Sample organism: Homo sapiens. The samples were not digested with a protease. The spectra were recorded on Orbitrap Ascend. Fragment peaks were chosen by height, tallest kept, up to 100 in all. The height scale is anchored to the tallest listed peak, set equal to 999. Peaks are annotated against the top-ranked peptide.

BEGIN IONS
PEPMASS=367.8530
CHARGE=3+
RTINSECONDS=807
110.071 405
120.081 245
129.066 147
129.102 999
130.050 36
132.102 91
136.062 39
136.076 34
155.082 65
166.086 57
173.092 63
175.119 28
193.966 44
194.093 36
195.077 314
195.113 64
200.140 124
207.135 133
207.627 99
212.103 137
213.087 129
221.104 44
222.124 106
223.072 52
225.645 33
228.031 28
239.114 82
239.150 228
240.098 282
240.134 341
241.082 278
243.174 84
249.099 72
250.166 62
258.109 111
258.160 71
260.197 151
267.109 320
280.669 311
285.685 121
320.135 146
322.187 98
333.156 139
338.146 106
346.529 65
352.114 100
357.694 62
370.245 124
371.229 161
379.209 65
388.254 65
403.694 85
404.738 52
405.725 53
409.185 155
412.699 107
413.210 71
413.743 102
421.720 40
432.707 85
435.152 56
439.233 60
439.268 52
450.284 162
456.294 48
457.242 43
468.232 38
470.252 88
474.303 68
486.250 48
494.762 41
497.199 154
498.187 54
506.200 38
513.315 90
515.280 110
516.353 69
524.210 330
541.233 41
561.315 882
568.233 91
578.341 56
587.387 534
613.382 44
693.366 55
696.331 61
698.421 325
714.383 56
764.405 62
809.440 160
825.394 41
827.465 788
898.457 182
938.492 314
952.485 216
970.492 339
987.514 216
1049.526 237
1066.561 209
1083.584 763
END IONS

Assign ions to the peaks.
110.071 imm. H; 120.081 imm. F; 166.086 y1; 225.645 y3^2; 239.114 a2; 249.099 b2-H2O; 267.109 b2; 320.135 b3-H2O; 322.187 y2; 338.146 b3; 409.185 b4; 450.284 y3; 506.200 b5-H2O; 524.210 b5; 561.315 y4-NH3; 578.341 y4; 693.366 y5; 764.405 y6

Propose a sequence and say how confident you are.
HEAADQKRF, 99%
Apparently also in the isolation window: QEQEAKQKL, 3+, precursor 367.87. Ions: 132.102 y1; 258.109 b2; 260.197 y2; 388.254 y3; 516.353 y4; 587.387 y5; 970.492 b8